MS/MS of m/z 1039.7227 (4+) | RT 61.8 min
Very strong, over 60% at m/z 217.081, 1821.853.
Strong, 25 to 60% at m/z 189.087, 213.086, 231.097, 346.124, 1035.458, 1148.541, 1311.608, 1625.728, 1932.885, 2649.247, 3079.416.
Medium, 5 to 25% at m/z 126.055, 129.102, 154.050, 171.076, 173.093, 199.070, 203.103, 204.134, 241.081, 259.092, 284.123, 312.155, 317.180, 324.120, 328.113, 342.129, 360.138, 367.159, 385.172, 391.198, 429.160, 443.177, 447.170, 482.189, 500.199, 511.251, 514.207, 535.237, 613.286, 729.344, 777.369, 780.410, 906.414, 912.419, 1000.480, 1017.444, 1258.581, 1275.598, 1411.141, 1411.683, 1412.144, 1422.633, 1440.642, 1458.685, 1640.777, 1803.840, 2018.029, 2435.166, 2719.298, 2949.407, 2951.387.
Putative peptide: SEETATEETVEETAVDEKDIQPVGQEYIEENKSEDGK 90%
Modifications: none
Elemental formula: C172H271N43O76
Precursor mass error: -1.1 ppm
Matched intensity: 74%
Precursor neutral mass: 4154.862 Da
Residues whose order the peaks leave open: S1-E2, A5-V10, E11-A14, E17-Q21, P22-V23, G24-Q25, N31-K32, S33-D35, G36-K37
What each peak is: [(129.102, "y1-H2O"), (173.093, "int TA"), (189.087, "a2"), (199.070, "b2-H2O"), (203.103, "int ET-CO"), (204.134, "y2"), (213.086, "int ET-H2O"), (217.081, "b2"), (231.097, "int ET"), (241.081, "int EE-H2O"), (259.092, "int EE"), (328.113, "b3-H2O"), (342.129, "int EET-H2O"), (346.124, "b3"), (360.138, "int EET"), (429.160, "b4-H2O"), (447.170, "b4"), (500.199, "b5-H2O"), (511.251, "int PVGQE"), (535.237, "y5"), (777.369, "y7"), (906.414, "y8"), (1017.444, "y9-H2O"), (1035.458, "y9"), (1148.541, "y10"), (1275.598, "y22^2"), (1311.608, "y11"), (1422.633, "y12-H2O"), (1440.642, "y12"), (1625.728, "y14"), (1803.840, "y16-H2O"), (1821.853, "y16"), (1932.885, "y17-NH3"), (2435.166, "y21"), (2649.247, "y23"), (3079.416, "y27")]

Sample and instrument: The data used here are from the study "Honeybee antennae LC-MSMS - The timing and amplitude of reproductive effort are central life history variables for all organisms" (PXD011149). The sample is from Apis mellifera. Proteolytic enzyme: trypsin. The instrument used was Q Exactive.